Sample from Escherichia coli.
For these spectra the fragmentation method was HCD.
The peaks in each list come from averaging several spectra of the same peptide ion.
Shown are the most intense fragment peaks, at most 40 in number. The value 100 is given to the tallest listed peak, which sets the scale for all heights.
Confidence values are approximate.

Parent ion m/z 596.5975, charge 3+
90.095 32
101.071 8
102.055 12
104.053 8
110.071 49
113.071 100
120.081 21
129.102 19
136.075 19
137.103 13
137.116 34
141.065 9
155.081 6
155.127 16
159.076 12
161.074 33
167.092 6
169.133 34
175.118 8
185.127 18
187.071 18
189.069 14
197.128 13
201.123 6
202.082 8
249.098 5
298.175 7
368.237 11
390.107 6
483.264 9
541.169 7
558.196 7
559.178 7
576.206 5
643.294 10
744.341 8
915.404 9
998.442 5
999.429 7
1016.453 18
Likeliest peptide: GMGESNPVTGNTC[Carbamidomethyl]DNVK[Label:13C(6)15N(2)]
Conf.: near certain, 99%
Modifications: carbamidomethylation on C13 and a heavy SILAC label on K17
Molecular formula: C63[13C]6H114N20[15N]2O29S2
Calculated mass: 1786.7705 Da
Matched intensity: 35%
Protein's organism: Escherichia coli
Residues the ladder does not order: G1-M2, G3-N6, P7-V8, G10-N11, N15-V16
Fragment matches:
mz,ion
137.12,y1-H2O
161.07,a2
1016.45,y9
155.13,y1
189.07,b2
102.06,E immonium
368.24,y3
643.29,y5
915.40,y8
483.26,y4
104.05,M immonium
744.34,y6
999.43,y9-NH3
559.18,b6-NH3
298.18,internal-PVT
558.20,b6-H2O
390.11,internal-C[Carbamidomethyl]DN
998.44,y9-H2O
576.21,b6